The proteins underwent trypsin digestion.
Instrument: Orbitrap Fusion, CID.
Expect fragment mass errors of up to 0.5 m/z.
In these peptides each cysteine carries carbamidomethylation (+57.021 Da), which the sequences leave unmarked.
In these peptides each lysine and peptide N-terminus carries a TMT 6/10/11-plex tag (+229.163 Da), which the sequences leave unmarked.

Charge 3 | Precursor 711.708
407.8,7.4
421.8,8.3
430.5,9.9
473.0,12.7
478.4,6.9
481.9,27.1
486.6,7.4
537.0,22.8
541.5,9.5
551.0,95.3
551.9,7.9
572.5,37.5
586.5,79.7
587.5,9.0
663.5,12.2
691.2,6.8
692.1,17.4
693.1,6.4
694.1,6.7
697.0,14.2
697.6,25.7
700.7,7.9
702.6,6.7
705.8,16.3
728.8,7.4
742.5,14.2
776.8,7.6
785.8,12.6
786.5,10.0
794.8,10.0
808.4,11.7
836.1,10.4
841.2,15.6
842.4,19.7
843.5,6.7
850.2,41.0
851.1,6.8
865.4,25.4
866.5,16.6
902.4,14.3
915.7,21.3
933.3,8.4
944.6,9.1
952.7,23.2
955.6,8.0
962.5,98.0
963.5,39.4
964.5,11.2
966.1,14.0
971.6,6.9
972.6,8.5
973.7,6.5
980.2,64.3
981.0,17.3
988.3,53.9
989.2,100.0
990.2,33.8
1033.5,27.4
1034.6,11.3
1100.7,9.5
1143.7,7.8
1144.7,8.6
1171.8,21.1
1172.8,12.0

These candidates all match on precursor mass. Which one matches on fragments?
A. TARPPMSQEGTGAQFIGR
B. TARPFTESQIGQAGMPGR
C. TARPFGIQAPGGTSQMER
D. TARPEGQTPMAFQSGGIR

Answer: C
Compare the matched b and y ions: 5 for A, 4 for B, 20 for C and 5 for D.

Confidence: high
Identified fragments: 430.5 = b6++, 481.9 = y9++, 551.0 = b8++, 586.5 = b9++, 663.5 = b11++, 692.1 = b12++, 705.8 = parent-H2O+++, 742.5 = b13++, 808.4 = y7, 841.2 = b15-H2O++, 842.4 = b6-NH3, 843.5 = b6-NH3 13C, 850.2 = b15++, 865.4 = y8, 902.4 = y17++, 915.7 = b16++, 955.6 = b7-NH3, 962.5 = y9, 963.5 = y9 13C, 972.6 = b7, 973.7 = b7 13C, 980.2 = b17++, 1033.5 = y10, 1034.6 = y10 13C, 1100.7 = b8, 1171.8 = b9, 1172.8 = b9 13C